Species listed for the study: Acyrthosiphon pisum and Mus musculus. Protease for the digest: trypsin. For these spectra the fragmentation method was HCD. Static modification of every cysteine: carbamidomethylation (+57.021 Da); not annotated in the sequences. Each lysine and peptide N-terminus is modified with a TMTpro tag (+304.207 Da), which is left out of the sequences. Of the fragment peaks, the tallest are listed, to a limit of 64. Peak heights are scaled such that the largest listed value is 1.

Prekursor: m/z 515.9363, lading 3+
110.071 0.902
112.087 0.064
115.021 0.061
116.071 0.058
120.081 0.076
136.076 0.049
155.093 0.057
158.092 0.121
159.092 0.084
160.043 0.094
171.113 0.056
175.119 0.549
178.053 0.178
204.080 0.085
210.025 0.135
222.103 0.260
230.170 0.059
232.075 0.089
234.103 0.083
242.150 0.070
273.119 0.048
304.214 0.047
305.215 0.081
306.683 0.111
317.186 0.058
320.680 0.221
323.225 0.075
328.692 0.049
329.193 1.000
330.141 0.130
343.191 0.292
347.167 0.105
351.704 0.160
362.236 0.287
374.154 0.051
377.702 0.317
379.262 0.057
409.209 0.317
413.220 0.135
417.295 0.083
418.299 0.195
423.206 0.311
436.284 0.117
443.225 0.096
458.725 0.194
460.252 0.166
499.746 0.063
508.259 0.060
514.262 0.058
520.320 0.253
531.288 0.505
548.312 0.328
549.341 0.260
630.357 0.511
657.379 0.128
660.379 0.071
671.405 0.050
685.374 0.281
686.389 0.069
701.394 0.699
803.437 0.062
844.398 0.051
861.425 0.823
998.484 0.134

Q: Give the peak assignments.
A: 110.071 -> H immonium; 112.087 -> R-NH3 immonium; 158.092 -> y1-NH3; 159.092 -> W immonium; 171.113 -> internal-AV; 175.119 -> y1; 204.080 -> internal-CA-CO; 232.075 -> internal-CA; 242.150 -> internal-AVA; 273.119 -> y2-NH3; 305.215 -> whole tag; 330.141 -> y3-NH3; 343.191 -> b3++; 347.167 -> y3; 362.236 -> b1; 423.206 -> b4++; 443.225 -> y4-NH3; 458.725 -> b5++; 460.252 -> y4; 499.746 -> y9++; 508.259 -> b6++; 514.262 -> y5-NH3; 520.320 -> a2; 531.288 -> y5; 548.312 -> b2; 630.357 -> y6; 657.379 -> a3; 685.374 -> b3; 701.394 -> y7; 844.398 -> y8-NH3; 861.425 -> y8; 998.484 -> y9

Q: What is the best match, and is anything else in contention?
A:
1) GWHCAVALGDR 0.99

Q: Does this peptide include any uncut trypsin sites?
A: No site was missed.

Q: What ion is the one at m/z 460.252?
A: m/z: 460.252 | Ion: y4 | Description: the last 4 residues (LGDR), charge 1+

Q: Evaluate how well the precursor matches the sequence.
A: Expected m/z 515.9354; deviation +1.8 ppm.